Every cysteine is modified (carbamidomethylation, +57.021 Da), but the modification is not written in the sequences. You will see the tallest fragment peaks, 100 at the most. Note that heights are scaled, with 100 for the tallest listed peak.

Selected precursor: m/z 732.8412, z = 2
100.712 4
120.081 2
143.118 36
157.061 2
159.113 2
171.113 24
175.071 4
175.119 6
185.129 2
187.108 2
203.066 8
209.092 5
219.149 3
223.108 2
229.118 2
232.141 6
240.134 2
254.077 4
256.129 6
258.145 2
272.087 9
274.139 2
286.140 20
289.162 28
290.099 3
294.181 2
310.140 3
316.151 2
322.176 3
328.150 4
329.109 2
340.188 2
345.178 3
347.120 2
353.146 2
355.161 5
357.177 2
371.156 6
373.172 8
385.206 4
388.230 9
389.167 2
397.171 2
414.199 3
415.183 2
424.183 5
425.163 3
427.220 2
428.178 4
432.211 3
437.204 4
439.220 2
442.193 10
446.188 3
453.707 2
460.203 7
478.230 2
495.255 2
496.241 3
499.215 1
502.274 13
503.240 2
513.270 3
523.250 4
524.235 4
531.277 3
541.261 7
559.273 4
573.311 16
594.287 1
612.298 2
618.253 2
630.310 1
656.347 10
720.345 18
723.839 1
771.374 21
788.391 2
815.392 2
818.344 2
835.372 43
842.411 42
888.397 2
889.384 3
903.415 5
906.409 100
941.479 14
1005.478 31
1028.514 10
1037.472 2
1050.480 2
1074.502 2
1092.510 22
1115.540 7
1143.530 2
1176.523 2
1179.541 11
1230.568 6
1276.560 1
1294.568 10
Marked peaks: 175.119 = y1 | 232.141 = y2 | 289.162 = y3 | 388.230 = y4 | 502.274 = y5 | 573.311 = y6 | 720.345 = y7 | 835.372 = y8 | 906.409 = y9 | 453.707 = y9(2+) | 1005.478 = y10 | 503.240 = y10(2+) | 1092.510 = y11 | 1179.541 = y12 | 1294.568 = y13 | 171.113 = b2 | 286.140 = b3 | 373.172 = b4 | 460.203 = b5 | 559.273 = b6 | 630.310 = b7 | 1176.523 = b12 | 656.347 = y7-64 | 771.374 = y8-64 | 818.344 = y8-17 | 842.411 = y9-64 | 888.397 = y9-18 | 889.384 = y9-17 | 941.479 = y10-64 | 1028.514 = y11-64 | 1074.502 = y11-18 | 1115.540 = y12-64 | 1230.568 = y13-64 | 1276.560 = y13-18 | 355.161 = b4-18 | 442.193 = b5-18 | 541.261 = b6-18 | 612.298 = b7-18 | 143.118 = a2 | 258.145 = a3 | 345.178 = a4 | 432.211 = a5 | 531.277 = a6 | 723.839 = prec-18(2+) | 157.061 = int SS-18 | 159.113 = int SV-28 | 175.071 = int SS | 187.108 = int SV | 203.066 = int DS | 229.118 = int LD | 256.129 = int SSV-18 | 272.087 = int DSS-18 | 274.139 = int SSV | 290.099 = int DSS | 316.151 = int LDS | 389.167 = int DSSV
Match: GLDSSVADM[+15.9949]ANVGGR (0.99)
PTMs: oxidation on M9 | Calculated mass: 1463.6675 Da | Mass error: +0.3 ppm | Explained intensity: 84% | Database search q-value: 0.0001 | Taxon: Streptomyces albidoflavus | Observed mass: 1463.668 Da | Order not fixed by the main ion series: G1-L2

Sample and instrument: Protease for the digest: trypsin. The mass spectrometer used was Orbitrap Exploris 480, with HCD as the fragmentation method.